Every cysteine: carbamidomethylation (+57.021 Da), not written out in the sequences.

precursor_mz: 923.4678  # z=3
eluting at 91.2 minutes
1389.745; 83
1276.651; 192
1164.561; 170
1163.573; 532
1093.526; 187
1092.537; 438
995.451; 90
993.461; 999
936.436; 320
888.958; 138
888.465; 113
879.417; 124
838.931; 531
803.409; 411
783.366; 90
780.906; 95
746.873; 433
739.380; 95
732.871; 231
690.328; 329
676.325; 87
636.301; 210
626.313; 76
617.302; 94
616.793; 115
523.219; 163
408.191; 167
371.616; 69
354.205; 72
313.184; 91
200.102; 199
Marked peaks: y3 +CTK at 408.19, y4 +D at 523.22, y5 +I at 636.30, y8 +GSV at 879.42, y9 +G at 936.44, y10 +G at 993.46, y11 +V at 1092.54, y12 +A at 1163.57, y13 +L at 1276.65, y14 +L at 1389.75, b3 +GAA at 200.10, b4 +I at 313.18, b11++ at 616.79, b12++ +F at 690.33, b13++ +L at 746.87, b14++ +L at 803.41, b15++ +A at 838.93, b16++ +V at 888.47
Call: GAAICKEHHIDFLLAVGGGSVIDCTK - 99%
Modified residues: only the fixed ones | Formula: C120H194N34O37S2 | Error: +1.1 ppm | Share of listed intensity explained: 78% | Backbone bonds with an ion: 13 of 25 | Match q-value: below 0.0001 | Taxon: Bacillus atrophaeus | Order taken from the database: G1-A3, C5-D11, G19-V21, C24-K26

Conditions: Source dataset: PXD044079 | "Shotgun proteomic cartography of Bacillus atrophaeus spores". Sampled organism(s): Bacillus atrophaeus ATCC 9372. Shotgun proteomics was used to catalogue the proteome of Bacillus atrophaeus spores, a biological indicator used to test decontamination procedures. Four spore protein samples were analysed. The sample: strain: ATCC 9372; material: spores; extract: SDS-PAGE single band, trypsin digest. The proteins had been digested by trypsin. Instrument for these spectra: Q Exactive HF.